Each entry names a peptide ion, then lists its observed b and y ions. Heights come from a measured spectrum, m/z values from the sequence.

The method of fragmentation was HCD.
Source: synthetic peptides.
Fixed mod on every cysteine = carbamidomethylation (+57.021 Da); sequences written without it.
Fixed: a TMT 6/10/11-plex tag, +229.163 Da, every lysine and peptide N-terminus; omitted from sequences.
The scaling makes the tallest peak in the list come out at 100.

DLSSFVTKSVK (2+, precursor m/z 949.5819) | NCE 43
345.1971; 100 (b1)
376.2757; 23 (y1)
458.2812; 25 (b2)
475.3441; 6 (y2)
545.3132; 22 (b3)
562.3762; 9 (y3)
632.3453; 24 (b4)
779.4137; 17 (b5)
878.4821; 8 (b6)
919.6341; 3 (y4)
979.5298; 3 (b7)

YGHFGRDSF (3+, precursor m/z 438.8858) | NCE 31
166.0863; 11 (y1)
253.1183; 2 (y2)
294.1606; 18 (b3++)
364.6718; 2 (y6++)
367.6948; 1 (b4++)
393.2336; 15 (b1)
433.2012; 6 (y7++)
450.2550; 100 (b2)
461.7119; 2 (y8++)
524.2463; 3 (y4)
531.7695; 5 (b7++)
575.2856; 2 (b8++)
581.2678; 82 (y5)
587.3139; 32 (b3)
728.3362; 93 (y6)
865.3951; 1 (y7)
922.4166; 4 (y8)

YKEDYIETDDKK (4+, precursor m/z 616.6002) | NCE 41
367.2704; 34 (y2++)
375.7494; 4 (b2++)
376.2757; 16 (y1)
393.2336; 9 (b1)
424.7839; 25 (y3++)
440.2707; 6 (b3++)
482.2974; 3 (y4++)
497.7841; 100 (b4++)
532.8212; 11 (y5++)
579.3158; 22 (b5++)
597.3425; 11 (y6++)
635.8578; 9 (b6++)
653.8846; 6 (y7++)
691.0557; 3 (y11+++)
700.3791; 10 (b7++)
733.5336; 5 (y2)
735.4162; 12 (y8++)
750.4915; 1 (b2)
750.9030; 1 (b8++)
792.9297; 1 (y9++)
808.4164; 7 (b9++)
848.5605; 2 (y3)
857.4510; 3 (y10++)
865.9299; 5 (b10++)
879.5340; 1 (b3)
963.5875; 2 (y4)
994.5610; 9 (b4)
1064.6353; 3 (y5)
1157.6243; 4 (b5)
1193.6777; 4 (y6)
1270.7084; 2 (b6)
1306.7618; 1 (y7)
1399.7510; 2 (b7)

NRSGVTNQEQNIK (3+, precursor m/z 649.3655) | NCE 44
250.6608; 6 (b2++)
294.1768; 3 (b3++)
322.6875; 3 (b4++)
344.2131; 8 (b1)
372.2217; 3 (b5++)
376.2757; 100 (y1)
422.7455; 8 (b6++)
479.7670; 22 (b7++)
489.3598; 33 (y2)
500.3142; 3 (b2)
543.7963; 17 (b8++)
603.4027; 30 (y3)
608.3176; 17 (b9++)
644.3677; 6 (b4)
672.3469; 8 (b10++)
729.3683; 5 (b11++)
731.4613; 12 (y4)
743.4362; 4 (b5)
844.4838; 5 (b6)
860.5039; 6 (y5)
958.5267; 12 (b7)

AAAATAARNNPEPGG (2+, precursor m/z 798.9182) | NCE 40
133.0608; 5 (y2)
230.1135; 100 (y3)
301.2073; 73 (b1)
372.2444; 60 (b2)
443.2816; 48 (b3)
456.2089; 8 (y5)
457.2745; 14 (b8++)
514.3187; 41 (b4)
570.2518; 2 (y6)
571.3174; 21 (b10++)
615.3663; 33 (b5)
619.8438; 6 (b11++)
684.3651; 35 (b12++)
686.4034; 29 (b6)
732.8915; 2 (b13++)
757.4406; 23 (b7)
761.4022; 2 (b14++)
840.3959; 3 (y8)
911.4330; 5 (y9)
913.5417; 3 (b8)
982.4701; 8 (y10)
1027.5846; 3 (b9)
1083.5178; 9 (y11)
1141.6276; 4 (b10)
1154.5549; 13 (y12)
1225.5920; 15 (y13)
1296.6292; 21 (y14)

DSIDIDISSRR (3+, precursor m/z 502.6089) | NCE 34
175.1190; 13 (y1)
209.6297; 1 (y3++)
253.1457; 4 (y4++)
309.6877; 100 (y5++)
345.1971; 4 (b1)
367.2012; 4 (y6++)
418.2521; 2 (y3)
423.7432; 57 (y7++)
432.2292; 5 (b2)
481.2567; 1 (y8++)
505.2841; 7 (y4)
545.3132; 5 (b3)
581.3148; 6 (y10++)
618.3682; 2 (y5)
660.3402; 33 (b4)
666.3538; 5 (b10++)
733.3951; 2 (y6)
773.4243; 2 (b5)
888.4512; 17 (b6)

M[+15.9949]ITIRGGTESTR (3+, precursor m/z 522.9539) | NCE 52
175.1190; 100 (y1)
276.1666; 12 (y2)
363.1987; 39 (y3)
377.2056; 15 (b1)
432.2201; 6 (y8++)
488.7621; 36 (y9++)
490.2897; 4 (b2)
492.2412; 9 (y4)
539.2860; 3 (y10++)
591.3373; 2 (b3)
593.2889; 5 (y5)
595.8280; 4 (y11++)
650.3104; 9 (y6)
707.3318; 44 (y7)